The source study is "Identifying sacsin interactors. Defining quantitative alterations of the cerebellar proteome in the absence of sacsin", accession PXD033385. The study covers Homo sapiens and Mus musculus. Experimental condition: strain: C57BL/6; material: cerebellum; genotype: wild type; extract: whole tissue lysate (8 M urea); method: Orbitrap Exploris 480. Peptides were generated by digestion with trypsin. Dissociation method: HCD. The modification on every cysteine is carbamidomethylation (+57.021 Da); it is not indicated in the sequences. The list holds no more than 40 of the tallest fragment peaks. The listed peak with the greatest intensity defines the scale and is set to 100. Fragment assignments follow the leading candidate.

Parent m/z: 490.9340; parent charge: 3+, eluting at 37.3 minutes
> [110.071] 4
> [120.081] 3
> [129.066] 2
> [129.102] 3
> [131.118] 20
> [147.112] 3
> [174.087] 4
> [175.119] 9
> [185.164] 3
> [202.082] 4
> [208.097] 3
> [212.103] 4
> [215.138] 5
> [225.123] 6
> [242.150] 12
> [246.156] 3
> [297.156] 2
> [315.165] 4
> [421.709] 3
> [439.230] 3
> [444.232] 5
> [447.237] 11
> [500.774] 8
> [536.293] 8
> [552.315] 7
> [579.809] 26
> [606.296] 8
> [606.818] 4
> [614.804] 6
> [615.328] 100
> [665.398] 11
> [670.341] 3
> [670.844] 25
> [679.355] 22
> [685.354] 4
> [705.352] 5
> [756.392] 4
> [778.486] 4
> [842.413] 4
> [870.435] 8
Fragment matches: 175.12 = y1 +R, 444.23 = y7++, 500.77 = y8++ +L, 536.29 = y9++ +A, 579.81 = y10++ +S, 615.33 = y11++ +A, 679.36 = y12++ +Q, 242.15 = b2 +LQ, 685.35 = y5-NH3, 756.39 = y6-NH3, 870.44 = y7-NH3, 606.82 = y11-NH3++, 670.84 = y12-NH3++, 225.12 = b2-NH3
Plausible peptides:
#1 LQASALNAWRGQR 99%
Formula: C63H103N23O18
Calculated mass: 1469.7851 Da
Precursor mass error: -3.4 ppm
Matched intensity: 64%
Backbone bonds with an ion: 7 of 12
Neutral mass: 1469.780 Da
Termini: one end was not made by the enzyme
Order not fixed by the main ion series: N7-Q12